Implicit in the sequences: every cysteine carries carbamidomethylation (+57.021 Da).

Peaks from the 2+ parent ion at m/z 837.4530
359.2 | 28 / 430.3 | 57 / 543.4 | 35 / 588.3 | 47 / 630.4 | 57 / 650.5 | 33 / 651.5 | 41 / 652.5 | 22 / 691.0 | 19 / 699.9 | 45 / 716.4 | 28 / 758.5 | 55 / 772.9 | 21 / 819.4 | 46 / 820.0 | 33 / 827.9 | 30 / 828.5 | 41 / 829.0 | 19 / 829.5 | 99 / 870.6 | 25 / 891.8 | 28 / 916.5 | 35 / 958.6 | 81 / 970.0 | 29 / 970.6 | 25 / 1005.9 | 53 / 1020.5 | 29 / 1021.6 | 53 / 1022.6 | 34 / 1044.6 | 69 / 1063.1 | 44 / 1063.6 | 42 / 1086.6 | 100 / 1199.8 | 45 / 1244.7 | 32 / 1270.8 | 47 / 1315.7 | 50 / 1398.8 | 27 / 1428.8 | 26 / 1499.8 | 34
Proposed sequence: FQQALQEAQSLALAR
Reliability: confident, 99%
Chemical formula: C73H120N22O23
Calculated mass: 1672.8897 Da
Precursor mass error: +1.1 ppm
Observed mass: 1672.891 Da
Order not fixed by the main ion series: F1-Q2
Identified fragments: 1086.6 -> y10, 829.5 -> y8, 958.6 -> y9, 1044.6 -> b9, 430.3 -> y4, 630.4 -> y6, 758.5 -> y7, 1315.7 -> b12, 588.3 -> b5, 1270.8 -> y12, 699.9 -> y13++, 1199.8 -> y11, 828.5 -> parent-H2O++, 916.5 -> b8, 543.4 -> y5, 1499.8 -> b14, 1244.7 -> b11, 716.4 -> b6, 359.2 -> y3, 1398.8 -> y13, 1428.8 -> b13, 691.0 -> y13-H2O++

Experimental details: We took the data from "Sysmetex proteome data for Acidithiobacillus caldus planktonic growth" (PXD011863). Species of origin: Acidithiobacillus caldus. Proteins were cut into peptides with trypsin. Instrument used: LTQ Orbitrap Elite. Low-resolution MS/MS; allow 0.5 m/z on fragment masses.